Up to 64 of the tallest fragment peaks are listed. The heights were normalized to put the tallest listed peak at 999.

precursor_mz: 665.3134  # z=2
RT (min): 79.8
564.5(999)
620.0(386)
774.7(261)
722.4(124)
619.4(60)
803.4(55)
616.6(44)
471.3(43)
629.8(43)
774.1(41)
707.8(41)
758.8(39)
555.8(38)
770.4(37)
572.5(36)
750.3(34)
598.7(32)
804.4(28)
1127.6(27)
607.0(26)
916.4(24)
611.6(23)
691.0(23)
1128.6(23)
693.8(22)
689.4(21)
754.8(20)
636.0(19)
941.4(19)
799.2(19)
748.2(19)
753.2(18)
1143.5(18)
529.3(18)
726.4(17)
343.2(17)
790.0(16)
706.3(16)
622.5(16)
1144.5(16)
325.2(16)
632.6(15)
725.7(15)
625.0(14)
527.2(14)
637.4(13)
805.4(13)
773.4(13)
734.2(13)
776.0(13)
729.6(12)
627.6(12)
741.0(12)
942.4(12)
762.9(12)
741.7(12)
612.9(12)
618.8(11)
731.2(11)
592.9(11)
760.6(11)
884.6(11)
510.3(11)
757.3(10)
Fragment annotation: y(9)++ at 564.5; y(10)++ at 629.8; y(5) at 689.4; y(6) at 803.4; y(6) iso1 at 804.4; y(7) at 916.4; y(9) at 1127.6; y(9) iso1 at 1128.6
Possible identities:
  AMPNINC(+57.02)WRPA (confidence 99%)
PTMs: carbamidomethylation on C7; Mass error: +0.3 ppm; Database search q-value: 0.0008; Protein's organism: Schizosaccharomyces pombe; Observed mass: 1328.612 Da

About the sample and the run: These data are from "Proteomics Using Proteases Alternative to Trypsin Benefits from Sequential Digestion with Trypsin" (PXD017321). Origin (species): Schizosaccharomyces pombe OY26. Peptides were fragmented with CID and the spectra were recorded on LTQ Orbitrap Elite. Fragment masses are of low resolution, good to about 0.5 m/z.